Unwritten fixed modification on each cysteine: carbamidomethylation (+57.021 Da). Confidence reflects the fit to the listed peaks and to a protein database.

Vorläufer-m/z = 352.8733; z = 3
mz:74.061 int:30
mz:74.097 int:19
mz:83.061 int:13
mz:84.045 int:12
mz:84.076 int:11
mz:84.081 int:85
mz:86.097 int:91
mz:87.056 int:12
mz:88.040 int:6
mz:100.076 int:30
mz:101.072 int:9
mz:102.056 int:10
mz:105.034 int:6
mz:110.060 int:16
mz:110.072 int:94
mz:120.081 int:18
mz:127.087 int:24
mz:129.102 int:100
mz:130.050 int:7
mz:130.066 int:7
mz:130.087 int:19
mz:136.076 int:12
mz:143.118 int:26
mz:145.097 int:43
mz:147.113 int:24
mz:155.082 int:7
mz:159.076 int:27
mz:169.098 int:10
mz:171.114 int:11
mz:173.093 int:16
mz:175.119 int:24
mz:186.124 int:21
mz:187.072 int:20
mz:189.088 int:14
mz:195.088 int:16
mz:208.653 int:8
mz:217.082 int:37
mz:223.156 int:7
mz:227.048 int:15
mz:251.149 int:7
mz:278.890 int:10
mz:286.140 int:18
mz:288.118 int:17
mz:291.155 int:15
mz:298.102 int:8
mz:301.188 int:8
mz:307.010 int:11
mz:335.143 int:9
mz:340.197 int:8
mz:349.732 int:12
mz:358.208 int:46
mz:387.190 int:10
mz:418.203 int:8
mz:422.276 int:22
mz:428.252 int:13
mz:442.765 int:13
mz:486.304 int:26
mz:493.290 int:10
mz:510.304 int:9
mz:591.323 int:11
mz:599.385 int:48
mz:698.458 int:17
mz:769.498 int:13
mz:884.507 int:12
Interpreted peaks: 74.061 = y1(2+), 84.081 = imm K-NH3, 86.097 = imm L/I, 88.040 = imm D, 129.102 = y1-H2O, 130.087 = y1-NH3, 145.097 = a2, 147.113 = y1, 155.082 = b2-H2O, 173.093 = b2, 186.124 = y2-H2O, 286.140 = int DAV, 288.118 = b3, 301.188 = y3, 340.197 = y4-H2O, 349.732 = y7(2+), 358.208 = y4, 387.190 = int TDAV, 442.765 = y9(2+), 486.304 = y5, 493.290 = y10(2+), 599.385 = y6, 698.458 = y7, 769.498 = y8, 884.507 = y9
Likeliest peptide: ATDAVIKGPGK - near certain
Mods: none | Formula: C46H81N13O15 | Calculated mass: 1055.5975 Da | Cleavages seen: 9 of 10 | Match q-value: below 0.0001 | Organism: Arabidopsis thaliana | Measured neutral mass: 1055.598 Da | Stretches of unproven order: P9-G10

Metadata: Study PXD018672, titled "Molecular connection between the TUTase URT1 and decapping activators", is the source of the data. The sample was obtained from Arabidopsis thaliana. Digest: trypsin.